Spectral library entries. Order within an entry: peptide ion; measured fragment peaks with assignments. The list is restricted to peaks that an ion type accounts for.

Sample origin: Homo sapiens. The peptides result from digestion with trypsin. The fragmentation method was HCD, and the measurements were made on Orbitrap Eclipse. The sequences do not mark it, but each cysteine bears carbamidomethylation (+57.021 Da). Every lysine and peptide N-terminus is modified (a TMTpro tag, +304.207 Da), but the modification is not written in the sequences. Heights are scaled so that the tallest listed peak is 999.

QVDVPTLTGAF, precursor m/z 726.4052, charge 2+
[120.080,37] [Imm-F]
[159.076,62] [internal TG]
[166.085,104] [y1]
[171.112,52] [internal PT-CO]
[181.096,140] [internal PT-H2O]
[197.128,25] [internal VP]
[199.107,93] [internal PT]
[215.138,24] [internal TL]
[230.112,52] [internal TGA]
[237.122,48] [y2]
[294.180,59] [internal PTL-H2O]
[298.175,18] [internal VPT]
[312.191,20] [internal PTL]
[413.238,31] [internal PTLT]
[433.271,118] [b1]
[532.339,69] [b2]
[541.296,20] [internal PTLTGA]
[647.365,702] [b3]
[718.438,103] [a4]
[746.433,999] [b4]
[843.485,20] [b5]
[916.538,20] [a6]
[926.521,179] [b6-H2O]
[944.532,199] [b6]
[1057.615,20] [b7]
Assignment confidence: almost certain, 99%

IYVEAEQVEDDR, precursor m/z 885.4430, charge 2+
[175.118,805] [y1]
[290.145,999] [y2]
[305.213,377] [cleaved tag]
[390.302,282] [a1]
[405.171,137] [y3]
[418.297,501] [b1]
[581.359,215] [b2]
[680.427,193] [b3]
[761.338,149] [y6]
[809.468,102] [b4]
[961.418,150] [y8]
[1352.591,94] [y11]
Assignment confidence: almost certain, 99%